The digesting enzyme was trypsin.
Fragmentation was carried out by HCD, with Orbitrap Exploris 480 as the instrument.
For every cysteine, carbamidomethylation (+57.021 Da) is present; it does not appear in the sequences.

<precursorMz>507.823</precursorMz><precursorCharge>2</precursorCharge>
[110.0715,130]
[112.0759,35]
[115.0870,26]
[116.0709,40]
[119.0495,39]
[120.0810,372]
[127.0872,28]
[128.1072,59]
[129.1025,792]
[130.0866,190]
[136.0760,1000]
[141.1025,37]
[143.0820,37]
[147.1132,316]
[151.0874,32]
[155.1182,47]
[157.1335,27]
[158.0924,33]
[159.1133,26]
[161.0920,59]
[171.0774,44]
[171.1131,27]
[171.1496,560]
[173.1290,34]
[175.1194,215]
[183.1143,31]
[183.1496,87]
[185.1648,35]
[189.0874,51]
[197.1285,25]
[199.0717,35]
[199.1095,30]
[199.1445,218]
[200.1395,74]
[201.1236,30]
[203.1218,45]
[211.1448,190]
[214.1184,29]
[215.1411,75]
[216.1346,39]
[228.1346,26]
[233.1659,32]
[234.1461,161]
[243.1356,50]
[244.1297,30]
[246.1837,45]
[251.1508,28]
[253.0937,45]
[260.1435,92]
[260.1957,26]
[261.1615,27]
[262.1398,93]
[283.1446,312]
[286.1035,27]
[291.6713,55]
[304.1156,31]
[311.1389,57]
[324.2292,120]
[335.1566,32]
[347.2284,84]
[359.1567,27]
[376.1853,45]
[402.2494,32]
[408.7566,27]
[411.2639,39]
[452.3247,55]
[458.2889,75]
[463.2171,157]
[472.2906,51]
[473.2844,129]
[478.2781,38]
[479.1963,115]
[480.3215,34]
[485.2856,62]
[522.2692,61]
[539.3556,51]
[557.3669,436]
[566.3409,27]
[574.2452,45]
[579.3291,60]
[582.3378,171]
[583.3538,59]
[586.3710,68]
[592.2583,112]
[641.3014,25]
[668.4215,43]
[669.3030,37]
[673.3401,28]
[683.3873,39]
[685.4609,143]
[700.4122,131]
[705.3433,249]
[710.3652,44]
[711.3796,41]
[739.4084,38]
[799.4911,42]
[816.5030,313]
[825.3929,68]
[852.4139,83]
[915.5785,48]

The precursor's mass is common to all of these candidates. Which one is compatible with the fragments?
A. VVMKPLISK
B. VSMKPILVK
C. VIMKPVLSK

A

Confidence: almost certain, 99%
Peak labels:
129.1025 y1-18
130.0866 y1-17
147.1132 y1
171.1496 a2
199.1445 b2
216.1346 y2-18
234.1461 y2
324.2292 PLI internal
347.2284 y3
408.7566 y7^2
411.2639 PLIS internal
452.3247 KPLI internal
458.2889 y8^2
539.3556 y5-18
557.3669 y5
668.4215 b6
685.4609 y6
816.5030 y7
915.5785 y8
Apparently also in the isolation window: YFLESNDK (2+, m/z 508.24): y2 262.1398, b2 311.1389, y3 376.1853, y4 463.2171, y5 592.2583, y6 705.3433, y7 852.4139